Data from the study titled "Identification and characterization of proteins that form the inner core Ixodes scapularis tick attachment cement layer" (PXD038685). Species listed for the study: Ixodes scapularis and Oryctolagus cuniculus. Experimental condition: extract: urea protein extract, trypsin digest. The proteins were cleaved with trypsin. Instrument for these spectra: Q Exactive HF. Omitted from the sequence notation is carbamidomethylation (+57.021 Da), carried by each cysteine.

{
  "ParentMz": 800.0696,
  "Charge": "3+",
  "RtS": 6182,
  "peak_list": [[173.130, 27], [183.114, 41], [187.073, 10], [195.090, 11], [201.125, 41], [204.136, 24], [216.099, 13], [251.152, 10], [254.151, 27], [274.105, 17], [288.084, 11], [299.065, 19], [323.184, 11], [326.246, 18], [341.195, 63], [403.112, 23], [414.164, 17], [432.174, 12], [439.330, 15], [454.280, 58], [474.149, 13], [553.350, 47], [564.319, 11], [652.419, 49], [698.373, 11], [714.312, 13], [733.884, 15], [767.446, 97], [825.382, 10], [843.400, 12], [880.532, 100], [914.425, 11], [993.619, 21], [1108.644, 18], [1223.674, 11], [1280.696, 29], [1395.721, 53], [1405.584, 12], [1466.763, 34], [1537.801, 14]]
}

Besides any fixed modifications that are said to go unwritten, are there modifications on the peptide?
Yes. Present: deamidation on N12.

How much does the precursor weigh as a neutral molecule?
2397.187 Da, i.e. (m/z − 1.00728) × 3.

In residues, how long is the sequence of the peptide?
24 amino acid residues.

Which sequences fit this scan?
ISASGESQTAAN[+0.9840]GDDIIDVVLHGK (almost certain)

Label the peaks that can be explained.
204.136 -> y2 | 341.195 -> y3 | 454.280 -> y4 | 553.350 -> y5 | 652.419 -> y6 | 767.446 -> y7 | 880.532 -> y8 | 993.619 -> y9 | 1108.644 -> y10 | 1223.674 -> y11 | 1280.696 -> y12 | 1395.721 -> y13 | 1466.763 -> y14 | 733.884 -> y14++ | 1537.801 -> y15 | 201.125 -> b2 | 1405.584 -> b15 | 323.184 -> y3-H2O | 183.114 -> b2-H2O | 254.151 -> b3-H2O | 914.425 -> b10-H2O | 173.130 -> a2 | 187.073 -> int. GE | 195.090 -> int. HG | 216.099 -> int. SQ | 251.152 -> int. LH | 274.105 -> int. SGE | 288.084 -> int. N[+0.9840]GD | 403.112 -> int. N[+0.9840]GDD

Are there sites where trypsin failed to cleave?
Count: 0.